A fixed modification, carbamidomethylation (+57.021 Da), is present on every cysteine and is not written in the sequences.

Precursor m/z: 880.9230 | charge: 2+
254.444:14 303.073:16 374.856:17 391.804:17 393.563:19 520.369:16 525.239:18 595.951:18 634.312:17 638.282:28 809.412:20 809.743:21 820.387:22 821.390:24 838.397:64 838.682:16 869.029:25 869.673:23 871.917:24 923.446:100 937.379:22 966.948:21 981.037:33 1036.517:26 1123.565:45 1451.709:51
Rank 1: EVDFFSIGTNDLIQY
Probability correct: 90%
Chemical formula: C81H117N17O27; Calculated mass: 1759.8305 Da; Share of listed intensity explained: 49%; Cleavages seen: 3 of 14; Precursor neutral mass: 1759.831 Da; Termini: one end was not made by the enzyme
Annotation: 923.446 -> y8+ | 1123.565 -> y10+ | 638.282 -> b5+ | 838.397 -> b7+ | 1451.709 -> b13+ | 634.312 -> y5-NH3+ | 820.387 -> b7-H2O+ | 871.917 -> precursor-H2O++

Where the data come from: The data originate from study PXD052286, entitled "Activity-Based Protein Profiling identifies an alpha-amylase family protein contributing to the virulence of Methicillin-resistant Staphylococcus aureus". Source species: Staphylococcus aureus. Sample details: strain: USA300 JE2; material: cells; medium: tryptic soy agar with 100 mM MgCl2; time: 24 h growth; extract: streptavidin enrichment of probe-labelled proteins. Digestion enzyme: trypsin. Instrument and fragmentation method: LTQ Orbitrap, CID.